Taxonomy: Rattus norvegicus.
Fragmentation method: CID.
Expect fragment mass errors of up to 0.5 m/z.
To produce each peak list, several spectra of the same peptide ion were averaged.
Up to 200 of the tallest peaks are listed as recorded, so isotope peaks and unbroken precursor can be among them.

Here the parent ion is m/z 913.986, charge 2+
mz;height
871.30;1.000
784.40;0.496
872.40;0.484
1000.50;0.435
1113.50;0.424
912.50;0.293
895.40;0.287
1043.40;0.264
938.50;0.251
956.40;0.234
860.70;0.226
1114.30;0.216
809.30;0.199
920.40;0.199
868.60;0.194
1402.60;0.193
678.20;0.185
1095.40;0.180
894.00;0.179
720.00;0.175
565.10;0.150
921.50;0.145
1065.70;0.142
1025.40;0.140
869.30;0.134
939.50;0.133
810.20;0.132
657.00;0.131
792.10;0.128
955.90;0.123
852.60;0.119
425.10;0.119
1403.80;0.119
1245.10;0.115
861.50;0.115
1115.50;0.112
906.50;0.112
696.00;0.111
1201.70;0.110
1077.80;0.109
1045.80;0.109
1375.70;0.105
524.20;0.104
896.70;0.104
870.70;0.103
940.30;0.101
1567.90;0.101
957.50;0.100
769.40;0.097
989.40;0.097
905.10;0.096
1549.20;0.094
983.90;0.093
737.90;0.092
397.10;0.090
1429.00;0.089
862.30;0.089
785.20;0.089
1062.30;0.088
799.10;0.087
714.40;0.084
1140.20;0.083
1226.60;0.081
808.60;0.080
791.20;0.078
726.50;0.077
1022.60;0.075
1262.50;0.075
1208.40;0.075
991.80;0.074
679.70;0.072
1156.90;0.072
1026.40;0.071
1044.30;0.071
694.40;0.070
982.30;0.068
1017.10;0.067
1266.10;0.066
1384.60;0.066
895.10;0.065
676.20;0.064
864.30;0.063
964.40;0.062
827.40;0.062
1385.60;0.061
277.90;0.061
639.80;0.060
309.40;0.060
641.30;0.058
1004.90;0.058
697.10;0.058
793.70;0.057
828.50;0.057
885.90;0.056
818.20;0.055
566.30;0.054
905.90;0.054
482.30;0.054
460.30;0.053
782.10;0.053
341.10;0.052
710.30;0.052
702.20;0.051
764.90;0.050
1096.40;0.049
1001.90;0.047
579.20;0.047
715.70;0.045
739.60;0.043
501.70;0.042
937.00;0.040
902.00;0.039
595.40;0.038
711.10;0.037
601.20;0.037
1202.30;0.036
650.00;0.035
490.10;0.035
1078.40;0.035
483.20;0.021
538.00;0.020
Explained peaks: 425.10 y3 | 524.20 y4 | 784.40 y6 | 871.30 y7 | 1000.50 y8 | 1113.50 y9 | 1226.60 y10 | 601.20 b6 | 714.40 b7 | 827.40 b8 | 956.40 b9 | 1043.40 b10 | 1402.60 b13 | 982.30 y8-H2O | 1095.40 y9-H2O | 482.30 b5-H2O | 809.30 b8-H2O | 938.50 b9-H2O | 1025.40 b10-H2O | 1384.60 b13-H2O | 905.10 p-H2O²⁺ | 483.20 b5-H2O+i | 810.20 b8-H2O+i | 872.40 y7+i | 939.50 b9-H2O+i | 957.50 b9+i | 1026.40 b10-H2O+i | 1044.30 b10+i | 1114.30 y9+i | 1385.60 b13-H2O+i
Matches:
1. TVVVTTILESPYVMM(ox)K: possible
2. TVVVTTILESPYVM(ox)MK: possible
Protein: Glutamate receptor 2 (Gria2, P19491)
Protein positions: 415-430
Taxon: Rattus norvegicus